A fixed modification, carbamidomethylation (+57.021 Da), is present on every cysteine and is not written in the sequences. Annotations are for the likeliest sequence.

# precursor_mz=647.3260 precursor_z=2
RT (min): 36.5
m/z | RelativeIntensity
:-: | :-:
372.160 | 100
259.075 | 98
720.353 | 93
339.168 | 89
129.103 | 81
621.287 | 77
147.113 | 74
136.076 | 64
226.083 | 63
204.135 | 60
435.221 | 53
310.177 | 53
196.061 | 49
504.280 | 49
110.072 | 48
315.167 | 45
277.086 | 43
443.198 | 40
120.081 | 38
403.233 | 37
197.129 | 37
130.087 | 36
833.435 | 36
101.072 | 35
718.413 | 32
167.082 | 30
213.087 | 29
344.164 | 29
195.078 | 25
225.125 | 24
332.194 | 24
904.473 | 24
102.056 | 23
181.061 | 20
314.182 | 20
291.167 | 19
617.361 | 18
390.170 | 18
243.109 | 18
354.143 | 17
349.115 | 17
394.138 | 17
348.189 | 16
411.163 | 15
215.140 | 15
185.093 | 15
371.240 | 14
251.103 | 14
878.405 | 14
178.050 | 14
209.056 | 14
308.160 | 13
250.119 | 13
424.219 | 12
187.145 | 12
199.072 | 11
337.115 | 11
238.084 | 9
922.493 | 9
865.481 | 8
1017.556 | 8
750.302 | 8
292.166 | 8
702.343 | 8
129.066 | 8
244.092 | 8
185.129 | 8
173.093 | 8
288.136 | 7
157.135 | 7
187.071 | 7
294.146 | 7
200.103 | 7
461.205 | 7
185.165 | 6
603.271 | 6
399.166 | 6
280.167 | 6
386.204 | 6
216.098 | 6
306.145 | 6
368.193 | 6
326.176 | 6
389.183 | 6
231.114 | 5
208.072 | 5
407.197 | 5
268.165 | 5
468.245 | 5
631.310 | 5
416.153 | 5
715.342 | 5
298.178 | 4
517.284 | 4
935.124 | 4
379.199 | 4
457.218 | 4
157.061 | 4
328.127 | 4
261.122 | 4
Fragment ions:
| m/z | ion |
|---|---|
| 147.113 | y1+ +K |
| 204.135 | y2+ +G |
| 291.167 | y3+ +S |
| 348.189 | y4+ +G |
| 435.221 | y5+ +S |
| 621.287 | y7+ +GE |
| 720.353 | y8+ +V |
| 833.435 | y9+ +I |
| 904.473 | y10+ +A |
| 1017.556 | y11+ +L |
| 277.086 | b2+ +EM(+15.99) |
| 390.170 | b3+ +L |
| 461.205 | b4+ +A |
| 129.103 | y1-H2O+ |
| 130.087 | y1-NH3+ |
| 603.271 | y7-H2O+ |
| 702.343 | y8-H2O+ |
| 213.087 | b2-CH4SO+ |
| 259.075 | b2-H2O+ |
| 372.160 | b3-H2O+ |
| 443.198 | b4-H2O+ |
| 102.056 | a1+ |
Assignment: EM(+15.99)LAIVGESGSGK
Conf.: 99%
Mods: oxidation on M2
Molecular formula: C53H92N14O21S
Share of listed intensity explained: 42%
Backbone bonds with an ion: 10 of 12
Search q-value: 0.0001
Precursor neutral mass: 1292.637 Da

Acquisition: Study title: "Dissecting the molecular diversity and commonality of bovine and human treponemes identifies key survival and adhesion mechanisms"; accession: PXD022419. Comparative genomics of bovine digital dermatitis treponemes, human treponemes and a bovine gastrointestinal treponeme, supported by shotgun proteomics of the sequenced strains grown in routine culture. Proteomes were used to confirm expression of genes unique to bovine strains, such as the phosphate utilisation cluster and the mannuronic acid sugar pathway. Digestion enzyme: trypsin. The measurements were made on Q Exactive.